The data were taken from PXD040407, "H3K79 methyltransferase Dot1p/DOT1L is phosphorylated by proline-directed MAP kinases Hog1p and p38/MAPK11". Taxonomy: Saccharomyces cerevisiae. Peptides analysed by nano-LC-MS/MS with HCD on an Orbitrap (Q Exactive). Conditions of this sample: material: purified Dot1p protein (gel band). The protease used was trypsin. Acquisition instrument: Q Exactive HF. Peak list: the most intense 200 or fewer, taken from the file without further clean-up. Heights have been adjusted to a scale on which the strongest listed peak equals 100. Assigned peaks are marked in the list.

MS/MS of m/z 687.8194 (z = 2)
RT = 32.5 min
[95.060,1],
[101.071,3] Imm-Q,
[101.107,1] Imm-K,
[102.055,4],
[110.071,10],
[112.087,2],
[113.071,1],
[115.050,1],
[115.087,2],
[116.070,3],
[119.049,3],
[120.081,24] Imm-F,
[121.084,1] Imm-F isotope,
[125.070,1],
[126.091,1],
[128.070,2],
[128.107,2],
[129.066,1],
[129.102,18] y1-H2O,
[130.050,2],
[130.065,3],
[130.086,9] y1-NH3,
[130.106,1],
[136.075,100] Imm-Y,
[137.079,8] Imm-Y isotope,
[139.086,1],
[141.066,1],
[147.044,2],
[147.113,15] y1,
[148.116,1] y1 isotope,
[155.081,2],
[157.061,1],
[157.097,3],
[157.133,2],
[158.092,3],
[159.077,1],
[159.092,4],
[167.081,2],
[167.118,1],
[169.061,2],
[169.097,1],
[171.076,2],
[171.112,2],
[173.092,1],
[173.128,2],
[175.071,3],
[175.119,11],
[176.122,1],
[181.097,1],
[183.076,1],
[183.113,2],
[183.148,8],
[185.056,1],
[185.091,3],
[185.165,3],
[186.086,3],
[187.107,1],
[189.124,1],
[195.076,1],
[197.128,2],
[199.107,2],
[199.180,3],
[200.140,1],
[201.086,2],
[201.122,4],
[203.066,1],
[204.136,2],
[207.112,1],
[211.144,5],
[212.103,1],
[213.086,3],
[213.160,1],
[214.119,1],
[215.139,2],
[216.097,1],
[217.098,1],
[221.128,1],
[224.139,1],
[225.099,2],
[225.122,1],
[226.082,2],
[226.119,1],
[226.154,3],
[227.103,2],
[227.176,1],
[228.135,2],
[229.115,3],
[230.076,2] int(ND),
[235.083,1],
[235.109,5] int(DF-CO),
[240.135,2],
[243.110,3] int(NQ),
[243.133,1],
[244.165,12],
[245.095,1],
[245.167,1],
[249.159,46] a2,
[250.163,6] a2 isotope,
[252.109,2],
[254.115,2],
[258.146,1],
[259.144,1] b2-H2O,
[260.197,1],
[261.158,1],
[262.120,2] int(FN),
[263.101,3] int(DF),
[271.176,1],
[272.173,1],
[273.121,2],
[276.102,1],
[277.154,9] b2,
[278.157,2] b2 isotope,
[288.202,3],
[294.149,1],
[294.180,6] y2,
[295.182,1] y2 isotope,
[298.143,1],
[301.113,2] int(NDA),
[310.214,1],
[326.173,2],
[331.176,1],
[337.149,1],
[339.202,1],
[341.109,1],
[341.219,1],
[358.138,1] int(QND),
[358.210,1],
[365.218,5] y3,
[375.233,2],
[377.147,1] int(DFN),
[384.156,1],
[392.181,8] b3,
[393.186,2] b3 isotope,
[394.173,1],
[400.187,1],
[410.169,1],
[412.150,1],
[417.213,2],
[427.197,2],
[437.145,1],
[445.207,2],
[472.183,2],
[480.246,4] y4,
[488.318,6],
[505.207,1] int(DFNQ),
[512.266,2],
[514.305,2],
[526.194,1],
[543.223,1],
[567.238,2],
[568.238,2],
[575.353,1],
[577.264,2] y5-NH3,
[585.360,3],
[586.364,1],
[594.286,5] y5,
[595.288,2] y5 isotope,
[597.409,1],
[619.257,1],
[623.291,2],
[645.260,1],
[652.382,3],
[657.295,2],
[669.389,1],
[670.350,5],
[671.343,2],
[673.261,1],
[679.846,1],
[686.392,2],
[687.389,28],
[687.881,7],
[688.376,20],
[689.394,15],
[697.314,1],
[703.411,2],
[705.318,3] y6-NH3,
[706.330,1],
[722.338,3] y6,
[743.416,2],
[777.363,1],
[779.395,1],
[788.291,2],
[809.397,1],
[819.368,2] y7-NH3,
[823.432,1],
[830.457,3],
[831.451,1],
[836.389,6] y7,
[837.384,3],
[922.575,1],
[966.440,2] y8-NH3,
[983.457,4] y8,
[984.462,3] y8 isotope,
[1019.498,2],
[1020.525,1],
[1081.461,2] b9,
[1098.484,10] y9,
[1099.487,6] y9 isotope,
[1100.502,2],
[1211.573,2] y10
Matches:
  YLDFNQNDAFK | firm
Formula: C63H87N15O20 | Error: -0.7 ppm | Matched intensity: 48% | Backbone bonds with an ion: 10 of 10